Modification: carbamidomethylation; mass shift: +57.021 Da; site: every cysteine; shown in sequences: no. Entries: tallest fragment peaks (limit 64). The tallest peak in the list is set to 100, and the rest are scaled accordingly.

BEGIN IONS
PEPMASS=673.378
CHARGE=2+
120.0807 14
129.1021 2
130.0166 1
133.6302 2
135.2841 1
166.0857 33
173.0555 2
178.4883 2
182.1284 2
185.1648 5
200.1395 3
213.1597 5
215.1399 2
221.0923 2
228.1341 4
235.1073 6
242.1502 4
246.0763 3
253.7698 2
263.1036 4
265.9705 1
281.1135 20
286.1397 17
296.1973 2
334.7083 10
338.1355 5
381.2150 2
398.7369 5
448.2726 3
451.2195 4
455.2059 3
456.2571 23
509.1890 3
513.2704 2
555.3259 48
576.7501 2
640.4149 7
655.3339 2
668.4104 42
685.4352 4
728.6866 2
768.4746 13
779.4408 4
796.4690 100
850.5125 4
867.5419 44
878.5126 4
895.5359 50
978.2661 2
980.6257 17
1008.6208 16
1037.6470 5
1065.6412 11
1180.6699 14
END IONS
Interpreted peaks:
120.0807: immonium F
166.0857: y(1)
173.0555: int. GD
185.1648: int. VI-CO
200.1395: int. QV-CO
213.1597: int. VI
228.1341: int. QV
242.1502: int. IQ
263.1036: y(2)-H2O
281.1135: y(2)
286.1397: int. ADV
334.7083: b(6)++
338.1355: y(3)
398.7369: b(7)++
448.2726: b(8)++
451.2195: y(4)
456.2571: b(4)
555.3259: b(5)
640.4149: a(6)
668.4104: b(6)
768.4746: a(7)
779.4408: b(7)-NH3
796.4690: b(7)
867.5419: a(8)
878.5126: b(8)-NH3
895.5359: b(8)
980.6257: a(9)
1008.6208: b(9)
1037.6470: a(10)
1065.6412: b(10)
1180.6699: b(11)
Interpretation: RIADVIQVLGDF
Confidence: almost certain, 99%
Formula: C61H100N16O18
Calculated monoisotopic mass: 1344.7402 Da
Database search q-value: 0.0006
From protein: 26S rRNA (cytosine-C(5))-methyltransferase nsun-1 (nsun-1, Q9TYV5)
Location: 162-173
Precursor neutral mass: 1344.741 Da
Order not shown by the fragments: R1-D4

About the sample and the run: This sample is of Caenorhabditis elegans origin. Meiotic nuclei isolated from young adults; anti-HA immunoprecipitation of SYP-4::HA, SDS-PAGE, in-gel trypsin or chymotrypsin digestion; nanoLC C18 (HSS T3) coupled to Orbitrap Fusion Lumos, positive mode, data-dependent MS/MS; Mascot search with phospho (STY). Recorded for this sample: strain: syp-4::ha(ie29); gfp::cosa-1(meIs8); genotype: HA-tagged SYP-4, GFP-tagged COSA-1; material: meiotic nuclei from germline; time: young adult (48 hours after L1); medium: peptone-enriched nematode growth medium with E. coli OP50; treatment: bait: anti-HA antibody (SYP-4::HA); extract: anti-HA immunoprecipitation, in-gel digestion. The proteins had been digested by chymotrypsin.